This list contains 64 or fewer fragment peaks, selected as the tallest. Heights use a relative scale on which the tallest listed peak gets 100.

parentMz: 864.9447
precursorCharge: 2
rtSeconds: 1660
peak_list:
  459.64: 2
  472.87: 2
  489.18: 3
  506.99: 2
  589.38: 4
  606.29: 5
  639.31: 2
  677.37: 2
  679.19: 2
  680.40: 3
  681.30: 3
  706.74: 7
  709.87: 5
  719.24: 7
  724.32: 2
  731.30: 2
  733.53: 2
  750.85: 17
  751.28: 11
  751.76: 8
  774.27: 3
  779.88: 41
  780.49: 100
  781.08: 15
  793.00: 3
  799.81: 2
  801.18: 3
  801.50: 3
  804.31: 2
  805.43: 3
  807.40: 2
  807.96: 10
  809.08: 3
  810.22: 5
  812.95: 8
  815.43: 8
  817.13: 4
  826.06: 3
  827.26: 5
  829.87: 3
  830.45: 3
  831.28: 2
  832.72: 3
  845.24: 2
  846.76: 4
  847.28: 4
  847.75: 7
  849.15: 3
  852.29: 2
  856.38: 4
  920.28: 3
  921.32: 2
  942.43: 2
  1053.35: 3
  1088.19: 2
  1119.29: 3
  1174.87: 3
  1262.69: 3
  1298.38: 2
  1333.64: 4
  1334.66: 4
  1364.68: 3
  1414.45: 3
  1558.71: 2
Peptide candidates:
1. AVPKADVQEDSTGGVQK	99%
Molecular formula: C72H121N21O28; Theoretical neutral mass: 1727.8690 Da; Mass error: +3.4 ppm; Share of listed intensity explained: 16%; Bonds covered: 5 of 16; Neutral mass: 1727.875 Da
What each peak is: 779.88 y15^2; 1333.64 y13; 589.38 y6; 1334.66 y13 isotope; 1262.69 y12; 681.30 b7; 1558.71 y15

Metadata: The sample was taken from Arabidopsis thaliana. Sample conditions: strain: Col-0; material: seedlings; time: 12 days growth; extract: Strep-Tactin affinity purification of TST-AGO1 complexes. The peptides result from digestion with trypsin. Fragmentation: CID; instrument: Orbitrap Fusion. The fragment scans are low resolution (about ±0.5 m/z).